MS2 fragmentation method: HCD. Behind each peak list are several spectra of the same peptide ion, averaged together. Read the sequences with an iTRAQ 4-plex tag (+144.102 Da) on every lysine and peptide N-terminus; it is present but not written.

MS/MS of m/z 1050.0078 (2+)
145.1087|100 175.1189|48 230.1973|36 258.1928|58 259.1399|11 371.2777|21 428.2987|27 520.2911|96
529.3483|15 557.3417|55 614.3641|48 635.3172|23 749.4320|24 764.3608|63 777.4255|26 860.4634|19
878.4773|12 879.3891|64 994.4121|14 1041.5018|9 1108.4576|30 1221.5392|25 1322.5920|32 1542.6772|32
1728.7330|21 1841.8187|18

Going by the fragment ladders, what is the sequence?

Precursor: m/z 1050.0078; charge: 2+; neutral mass: 2098.001 Da.

y ions in order from the C-terminus, measured from water plus a proton (19.018):
y1 175.1189: +156.1011 = R
y ion 520.2911: +345.1722 = residues not identified by this step
y ion 635.3172: +115.0261 = D
y ion 764.3608: +129.0436 = E
y ion 879.3891: +115.0283 = D
y ion 994.4121: +115.0230 = D
y ion 1108.4576: +114.0455 = N
y ion 1221.5392: +113.0816 = L/I
y ion 1322.5920: +101.0528 = T
y ion 1542.6772: +220.0852 = a gap that may be G + Y (this step gives no order)
y ion 1728.7330: +186.0558 = a gap that may be A + D, or E + G (this step gives no order)
y ion 1841.8187: +113.0857 = L/I
Final y -> MH+: 257.19 = L/I with the terminal +144.10

From a start of one proton (1.007), the b ions read from the N-terminal end:
b1 258.1928: +257.1855 = L/I with the terminal +144.10
b2 371.2777: +113.0849 = L/I
b3 428.2987: +57.0210 = G
b4 557.3417: +129.0430 = E
b5 614.3641: +57.0224 = G
b6 777.4255: +163.0614 = Y
b7 878.4773: +101.0518 = T

The steps fix LLGEGYTLNDDED[345.1722]R, where a mass stands for residues that they leave open. L = Leu or Ile.

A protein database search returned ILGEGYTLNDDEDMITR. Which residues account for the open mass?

345.1722: MIT, 345.172 by calculation
The peptide's calculated mass is 2098.001 Da.

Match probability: 99%
Annotation: cleaved tag = 145.11, y4 = 520.29, y7 = 879.39, y6 = 764.36, b1 = 258.19, b4 = 557.34, b5 = 614.36, y1 = 175.12, a1 = 230.20, y13 = 1542.68, y11 = 1322.59, y9 = 1108.46, b3 = 428.30, b6 = 777.43, y10 = 1221.54, a6 = 749.43, y5 = 635.32, b2 = 371.28, y15 = 1728.73, b7-H2O = 860.46, y16 = 1841.82, a4 = 529.35, y8 = 994.41, b7 = 878.48, y2-NH3 = 259.14, p-NH3++ = 1041.50